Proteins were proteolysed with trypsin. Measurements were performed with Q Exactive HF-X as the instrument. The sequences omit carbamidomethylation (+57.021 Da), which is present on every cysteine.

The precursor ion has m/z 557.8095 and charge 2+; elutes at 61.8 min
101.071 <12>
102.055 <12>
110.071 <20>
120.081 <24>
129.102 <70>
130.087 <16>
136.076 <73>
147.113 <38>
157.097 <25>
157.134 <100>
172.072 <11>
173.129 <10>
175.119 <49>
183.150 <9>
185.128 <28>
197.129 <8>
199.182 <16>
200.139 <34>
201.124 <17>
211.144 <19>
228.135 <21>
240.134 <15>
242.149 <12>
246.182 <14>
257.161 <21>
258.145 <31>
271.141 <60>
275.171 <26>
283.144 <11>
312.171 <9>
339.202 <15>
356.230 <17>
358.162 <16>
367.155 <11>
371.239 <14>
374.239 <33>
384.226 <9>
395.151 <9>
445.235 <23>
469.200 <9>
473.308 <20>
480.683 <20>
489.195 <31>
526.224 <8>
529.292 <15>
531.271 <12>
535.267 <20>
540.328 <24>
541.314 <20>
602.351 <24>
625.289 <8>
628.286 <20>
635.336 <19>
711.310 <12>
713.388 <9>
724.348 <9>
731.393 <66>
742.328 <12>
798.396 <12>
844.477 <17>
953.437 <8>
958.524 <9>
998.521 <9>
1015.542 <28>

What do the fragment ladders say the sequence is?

Precursor m/z 557.8095 at 2+ works out to 1113.604 Da neutral mass.

Starting from water plus a proton (19.018), the y series reads from the C-terminus:
y1 147.113: +128.095 = K
y2 275.171: +128.058 = Q
y3 374.239: +99.068 = V
y4 473.308: +99.069 = V
y5 602.351: +129.043 = E
y6 731.393: +129.042 = E
y7 844.477: +113.084 = L/I
y8 958.524: +114.047 = N
y9 1015.542: +57.018 = G
Last y -> MH+ (whole peptide): 99.07 = V

b series, N-terminal residue first, counted from a proton (1.007):
b? 157.097: +156.090 = a mass that would fit R, or G + V
b? 271.141: +114.044 = N
b? 384.226: +113.085 = L/I

Result: VGNIEEVVQK, 1113.603 Da (calculated). The ladders do not distinguish L from I.

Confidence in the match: confident
Fragment annotation: 129.102 a2+; 731.393 y6+; 271.141 b3+; 147.113 y1+; 374.239 y3+; 258.145 y2-NH3+; 1015.542 y9+; 275.171 y2+; 157.097 b2+; 602.351 y5+; 257.161 y2-H2O+; 473.308 y4+; 356.230 y3-H2O+; 844.477 y7+; 358.162 int. EEV; 130.087 y1-NH3+; 102.055 Imm-E; 101.071 Imm-Q; 384.226 b4+; 713.388 y6-H2O+; 958.524 y8+; 998.521 y9-NH3+; 724.348 b7-NH3+; 625.289 b6-NH3+